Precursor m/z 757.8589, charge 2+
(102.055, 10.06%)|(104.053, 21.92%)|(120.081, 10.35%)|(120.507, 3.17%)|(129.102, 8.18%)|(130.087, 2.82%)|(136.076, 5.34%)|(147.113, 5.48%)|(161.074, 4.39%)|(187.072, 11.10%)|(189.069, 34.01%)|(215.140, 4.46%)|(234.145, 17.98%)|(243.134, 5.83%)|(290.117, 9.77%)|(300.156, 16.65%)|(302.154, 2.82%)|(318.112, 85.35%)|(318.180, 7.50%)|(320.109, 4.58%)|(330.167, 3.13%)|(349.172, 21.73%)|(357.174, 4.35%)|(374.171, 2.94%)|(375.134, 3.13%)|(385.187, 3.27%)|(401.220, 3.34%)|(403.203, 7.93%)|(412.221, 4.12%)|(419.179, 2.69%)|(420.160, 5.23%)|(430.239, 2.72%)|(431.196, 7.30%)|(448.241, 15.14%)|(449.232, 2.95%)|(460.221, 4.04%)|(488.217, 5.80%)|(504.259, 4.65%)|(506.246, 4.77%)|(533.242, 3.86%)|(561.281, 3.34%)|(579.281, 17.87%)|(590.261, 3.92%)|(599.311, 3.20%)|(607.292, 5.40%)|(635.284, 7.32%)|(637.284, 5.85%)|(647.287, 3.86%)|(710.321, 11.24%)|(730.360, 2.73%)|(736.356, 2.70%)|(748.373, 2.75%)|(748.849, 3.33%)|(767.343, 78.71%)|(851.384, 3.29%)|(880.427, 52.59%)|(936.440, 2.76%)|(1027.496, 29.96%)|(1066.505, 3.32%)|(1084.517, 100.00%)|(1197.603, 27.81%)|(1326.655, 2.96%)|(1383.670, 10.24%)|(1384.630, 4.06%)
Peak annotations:
147.113 y1 +K
234.145 y2 +S
349.172 y3 +D
448.241 y4 +V
579.281 y5 +M
710.321 y6 +M
767.343 y7 +G
880.427 y8 +L
1027.496 y9 +F
1084.517 y10 +G
1197.603 y11 +L
1326.655 y12 +E
1383.670 y13 +G
189.069 b2 +MG
318.112 b3 +E
431.196 b4 +L
488.217 b5 +G
635.284 b6 +F
748.373 b7 +L
936.440 b9 +GM
129.102 y1-H2O
130.087 y1-NH3
1066.505 y10-H2O
730.360 b7-H2O
161.074 a2
290.117 a3
403.203 a4
460.221 a5
607.292 a6
748.849 parent-H2O++
187.072 int. GE
215.140 int. EL-CO
243.134 int. EL
300.156 int. GEL
302.154 int. LGM
318.180 int. LGF
320.109 int. GMM
357.174 int. GELG
419.179 int. GMMV
102.055 immonium E
104.053 immonium M
120.081 immonium F
Interpretation: MGELGFLGMMVDSK 99%
Mods: none
Error: +3.5 ppm
Matched intensity: 89%
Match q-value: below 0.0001
From protein: Cyclohex-1-ene-1-carbonyl-CoA dehydrogenase (Celly_2036, F0RDU7)
Protein's organism: Cellulophaga lytica

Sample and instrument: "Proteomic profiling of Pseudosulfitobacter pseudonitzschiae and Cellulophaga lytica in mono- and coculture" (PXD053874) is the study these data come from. The study covers Cellulophaga lytica and Pseudosulfitobacter pseudonitzschiae. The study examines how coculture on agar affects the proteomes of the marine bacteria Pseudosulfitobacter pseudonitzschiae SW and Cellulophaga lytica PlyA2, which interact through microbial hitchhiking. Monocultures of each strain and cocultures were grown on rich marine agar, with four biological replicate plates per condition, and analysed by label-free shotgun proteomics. Sample conditions: material: cells from agar colonies; medium: RMAR agar (1.2% agar). Enzyme: trypsin. Tandem mass spectra were obtained on Orbitrap Exploris 480 by means of HCD fragmentation.